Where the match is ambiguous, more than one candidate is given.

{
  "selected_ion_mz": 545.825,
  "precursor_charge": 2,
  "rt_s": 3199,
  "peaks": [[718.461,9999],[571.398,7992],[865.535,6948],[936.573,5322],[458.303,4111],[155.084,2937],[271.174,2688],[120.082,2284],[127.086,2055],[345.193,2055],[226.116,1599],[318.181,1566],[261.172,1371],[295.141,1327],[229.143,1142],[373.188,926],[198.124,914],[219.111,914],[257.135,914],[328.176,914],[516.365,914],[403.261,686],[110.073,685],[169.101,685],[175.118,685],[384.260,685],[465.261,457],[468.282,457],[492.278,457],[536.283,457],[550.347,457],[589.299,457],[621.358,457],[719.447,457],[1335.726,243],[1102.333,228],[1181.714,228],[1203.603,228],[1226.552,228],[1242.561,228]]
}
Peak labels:
175.118 → y1
458.303 → y4
571.398 → y5
718.461 → y6
865.535 → y7
936.573 → y8
155.084 → b2
226.116 → b3
373.188 → b4
271.174 → y2-NH3
384.260 → y3-NH3
127.086 → a2
198.124 → a3
345.193 → a4
219.111 → int. AF
318.181 → int. FLG
120.082 → Imm-F
Matches:
1. GPAFFLGLLR [confident, 99%]
PTMs: none
Calculated mass: 1089.6335 Da
Share of listed intensity explained: 80%
Protein match: Uncharacterized protein (LOC103345049, G1U335)
Residues: 551-560
Taxon: Oryctolagus cuniculus
Neutral mass: 1089.635 Da

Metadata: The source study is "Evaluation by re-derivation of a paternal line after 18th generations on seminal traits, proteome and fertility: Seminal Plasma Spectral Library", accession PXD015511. The sample was sourced from Oryctolagus cuniculus. Experimental condition: strain: paternal line R; material: seminal plasma; extract: 1D SDS-PAGE gel slices, in-gel trypsin digest. Protease for the digest: trypsin. The spectra were recorded on TripleTOF 5600.